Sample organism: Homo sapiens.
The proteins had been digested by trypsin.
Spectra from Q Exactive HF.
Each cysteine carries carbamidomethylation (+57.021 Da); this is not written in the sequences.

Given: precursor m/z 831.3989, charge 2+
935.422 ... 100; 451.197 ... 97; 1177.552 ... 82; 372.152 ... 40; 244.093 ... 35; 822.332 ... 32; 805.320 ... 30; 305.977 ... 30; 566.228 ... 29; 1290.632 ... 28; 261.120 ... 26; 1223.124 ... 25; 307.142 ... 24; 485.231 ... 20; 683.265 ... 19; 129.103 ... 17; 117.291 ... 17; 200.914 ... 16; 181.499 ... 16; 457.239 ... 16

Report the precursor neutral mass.
It is 1660.783 Da, since (m/z − 1.00728) × 2 gives that value.

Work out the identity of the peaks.
y2 +CK 307.142
y4 +SG 451.197
y5 +D 566.228
y7 +QQ 822.332
y8 +I 935.422
y10 +NK 1177.552
y11 +I 1290.632
b3 +GGE 244.093
b4 +Q 372.152
b5 +I 485.231
y1-H2O 129.103
y7-NH3 805.320
a5 457.239

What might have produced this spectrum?
GGEQINKIQQDSGCK
Match confidence: 0.99

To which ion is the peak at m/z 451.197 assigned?
The signal at m/z 451.197 is annotated y4: the last 4 residues (SGCK), charge 1+.

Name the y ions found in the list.
y2, y4, y5, y7, y8, y10 and y11.

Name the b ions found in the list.
b3, b4 and b5.

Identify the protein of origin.
Far upstream element-binding protein 2 (KHSRP, Q92945), residues 163 to 177.